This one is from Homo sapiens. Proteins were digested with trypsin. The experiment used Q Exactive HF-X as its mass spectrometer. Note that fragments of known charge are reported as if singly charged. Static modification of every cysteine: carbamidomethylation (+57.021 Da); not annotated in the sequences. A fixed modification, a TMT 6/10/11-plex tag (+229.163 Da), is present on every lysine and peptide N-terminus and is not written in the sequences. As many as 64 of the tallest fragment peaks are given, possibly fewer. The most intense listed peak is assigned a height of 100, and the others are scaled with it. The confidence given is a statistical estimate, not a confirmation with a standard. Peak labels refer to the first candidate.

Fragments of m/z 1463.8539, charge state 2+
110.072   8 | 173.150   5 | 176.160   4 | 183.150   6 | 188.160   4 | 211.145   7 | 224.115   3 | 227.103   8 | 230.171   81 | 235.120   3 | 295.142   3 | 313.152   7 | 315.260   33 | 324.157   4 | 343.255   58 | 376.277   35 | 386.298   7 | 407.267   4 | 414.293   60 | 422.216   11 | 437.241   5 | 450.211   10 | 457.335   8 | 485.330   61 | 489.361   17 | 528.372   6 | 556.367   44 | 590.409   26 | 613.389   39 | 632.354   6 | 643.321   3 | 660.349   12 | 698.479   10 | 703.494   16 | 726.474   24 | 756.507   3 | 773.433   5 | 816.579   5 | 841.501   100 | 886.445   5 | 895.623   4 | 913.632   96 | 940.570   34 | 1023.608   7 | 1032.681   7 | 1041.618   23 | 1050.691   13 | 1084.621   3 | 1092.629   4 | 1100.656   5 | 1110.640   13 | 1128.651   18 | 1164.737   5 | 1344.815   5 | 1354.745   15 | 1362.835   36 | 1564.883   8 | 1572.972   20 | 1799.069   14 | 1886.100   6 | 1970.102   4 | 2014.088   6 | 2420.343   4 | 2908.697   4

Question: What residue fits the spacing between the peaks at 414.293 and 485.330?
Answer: The peaks are 71.037 apart, matching alanine (A) with residue mass 71.037.

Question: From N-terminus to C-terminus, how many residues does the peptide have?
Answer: Its length is 24 residues.

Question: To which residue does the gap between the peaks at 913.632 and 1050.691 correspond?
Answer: Peak-to-peak difference 137.059; matches histidine (H), residue mass 137.059.

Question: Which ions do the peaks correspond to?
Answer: imm. H = 110.072, internal PL-CO = 183.150, internal PL = 211.145, internal PE = 227.103, cleaved tag = 230.171, internal HP = 235.120, internal PTN-H2O = 295.142, internal PTN = 313.152, a1 = 315.260, internal PEP = 324.157, b1 = 343.255, y1 = 376.277, a2 = 386.298, b2 = 414.293, internal PEPL = 437.241, internal PTNH = 450.211, a3 = 457.335, b3 = 485.330, y2 = 489.361, a4 = 528.372, b4 = 556.367, y3 = 590.409, b5 = 613.389, internal PLPTNH = 660.349, a6 = 698.479, y4 = 703.494, b6 = 726.474, y5 = 816.579, b7 = 841.501, y6-H2O = 895.623, y6 = 913.632, b8 = 940.570, b9-H2O = 1023.608, y7-H2O = 1032.681, b9 = 1041.618, y7 = 1050.691, a10 = 1100.656, b10-H2O = 1110.640, b10 = 1128.651, y8 = 1164.737, y10-H2O = 1344.815, b12 = 1354.745, y10 = 1362.835, b14 = 1564.883, y12 = 1572.972, y14 = 1799.069, y15 = 1886.100, b18 = 2014.088, b22-H2O = 2420.343

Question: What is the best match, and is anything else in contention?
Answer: IAAAGLDVTSPEPLPTNHPLLTLK (confidence 99%)

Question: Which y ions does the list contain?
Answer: y1, y2, y3, y4, y5, y6, y7, y8, y10, y12, y14 and y15.

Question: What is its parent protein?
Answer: Glyoxylate reductase/hydroxypyruvate reductase (GRHPR, Q9UBQ7), residues 263 to 286.